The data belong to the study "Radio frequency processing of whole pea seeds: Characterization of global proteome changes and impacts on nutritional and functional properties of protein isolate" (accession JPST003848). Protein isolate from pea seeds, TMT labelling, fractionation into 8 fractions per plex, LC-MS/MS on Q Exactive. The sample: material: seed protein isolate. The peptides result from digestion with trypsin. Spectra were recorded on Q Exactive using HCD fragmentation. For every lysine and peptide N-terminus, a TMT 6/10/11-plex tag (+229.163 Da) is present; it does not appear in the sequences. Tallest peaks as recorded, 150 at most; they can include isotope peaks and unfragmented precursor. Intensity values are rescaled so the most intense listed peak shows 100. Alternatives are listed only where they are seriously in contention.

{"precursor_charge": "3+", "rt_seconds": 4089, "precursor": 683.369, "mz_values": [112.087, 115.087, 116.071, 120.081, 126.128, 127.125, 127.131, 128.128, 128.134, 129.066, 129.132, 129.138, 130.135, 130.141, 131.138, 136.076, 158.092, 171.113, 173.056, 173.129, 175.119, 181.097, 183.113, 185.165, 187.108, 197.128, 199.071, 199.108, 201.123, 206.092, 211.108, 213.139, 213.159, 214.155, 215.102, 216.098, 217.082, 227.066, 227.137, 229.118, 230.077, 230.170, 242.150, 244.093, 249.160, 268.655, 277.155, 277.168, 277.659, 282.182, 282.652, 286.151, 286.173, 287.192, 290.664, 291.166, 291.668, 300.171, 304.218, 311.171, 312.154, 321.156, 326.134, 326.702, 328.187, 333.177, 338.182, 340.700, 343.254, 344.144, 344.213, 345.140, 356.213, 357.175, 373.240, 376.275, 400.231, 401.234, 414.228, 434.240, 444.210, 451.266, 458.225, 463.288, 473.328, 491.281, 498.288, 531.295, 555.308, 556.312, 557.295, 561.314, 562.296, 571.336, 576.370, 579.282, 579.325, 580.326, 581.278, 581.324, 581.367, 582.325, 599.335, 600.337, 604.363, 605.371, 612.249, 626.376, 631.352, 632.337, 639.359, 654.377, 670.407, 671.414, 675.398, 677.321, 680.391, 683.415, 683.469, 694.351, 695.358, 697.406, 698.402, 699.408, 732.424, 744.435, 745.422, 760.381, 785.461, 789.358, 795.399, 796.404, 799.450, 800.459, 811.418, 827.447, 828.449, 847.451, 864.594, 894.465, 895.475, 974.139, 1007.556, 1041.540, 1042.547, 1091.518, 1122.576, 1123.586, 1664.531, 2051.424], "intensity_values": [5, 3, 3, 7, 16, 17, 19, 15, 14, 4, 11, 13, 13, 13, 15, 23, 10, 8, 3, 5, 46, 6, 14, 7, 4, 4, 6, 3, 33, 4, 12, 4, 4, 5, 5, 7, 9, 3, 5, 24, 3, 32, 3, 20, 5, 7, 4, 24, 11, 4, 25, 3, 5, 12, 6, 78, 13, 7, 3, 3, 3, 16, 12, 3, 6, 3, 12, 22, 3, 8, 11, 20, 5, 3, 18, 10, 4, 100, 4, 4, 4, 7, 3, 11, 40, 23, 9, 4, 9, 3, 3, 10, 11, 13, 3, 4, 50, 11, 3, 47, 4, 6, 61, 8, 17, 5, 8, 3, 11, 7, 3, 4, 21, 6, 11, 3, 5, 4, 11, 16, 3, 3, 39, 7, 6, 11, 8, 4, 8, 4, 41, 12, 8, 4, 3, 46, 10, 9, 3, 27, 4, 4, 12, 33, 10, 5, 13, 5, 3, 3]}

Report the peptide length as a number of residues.
16 residues.

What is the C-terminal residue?
Arginine, written R.

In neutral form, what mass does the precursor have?
(m/z − 1.00728) × 3 = 2047.085 Da.

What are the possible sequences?
GNPTVEVDLVTDQLYR - 99%

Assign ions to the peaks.
R-NH3 immonium 112.087 | reporter ion 126.128 | reporter ion 127.125 | reporter ion 127.131 | reporter ion 128.128 | reporter ion 128.134 | reporter ion 129.132 | reporter ion 129.138 | reporter ion 130.135 | reporter ion 130.141 | reporter ion 131.138 | Y immonium 136.076 | y1-NH3 158.092 | PT-CO internal 171.113 | TV-CO internal 173.129 | y1 175.119 | PT-H2O internal 181.097 | TV-H2O internal 183.113 | LV-CO internal 185.165 | VD-CO internal 187.108 | TD-H2O internal 199.071 | PT internal 199.108 | TV internal 201.123 | VE-H2O internal 211.108 | LV internal 213.159 | QL-CO internal 214.155 | VD internal 215.102 | DQ-CO internal 216.098 | TD internal 217.082 | VE internal 229.118 | cleaved tag 230.170 | QL internal 242.150 | DQ internal 244.093 | LY-CO internal 249.160 | LY internal 277.155 | b1 287.192 | y2-NH3 321.156 | EVD-H2O internal 326.134 | VEV internal 328.187 | y2 338.182 | EVD internal 344.144 | TDQ internal 345.140 | DQL internal 357.175 | a2 373.240 | b2 401.234 | y3-NH3 434.240 | VTDQ internal 444.210 | y3 451.266 | TDQL internal 458.225 | b3 498.288 | y4-H2O 561.314 | y4-NH3 562.296 | a4 571.336 | y4 579.325 | y4 M+1 580.326 | b4-H2O 581.324 | b4-H2O M+1 582.325 | b4 599.335 | b4 M+1 600.337 | a5 670.407 | a5 M+1 671.414 | y5-NH3 677.321 | b5-H2O 680.391 | y5 694.351 | y5 M+1 695.358 | b5 698.402 | b5 M+1 699.408 | y6 795.399 | y6 M+1 796.404 | a6 799.450 | a6 M+1 800.459 | b6 827.447 | b6 M+1 828.449 | y7 894.465 | y7 M+1 895.475 | y8 1007.556 | b8 1041.540 | b8 M+1 1042.547 | y9 1122.576 | y9 M+1 1123.586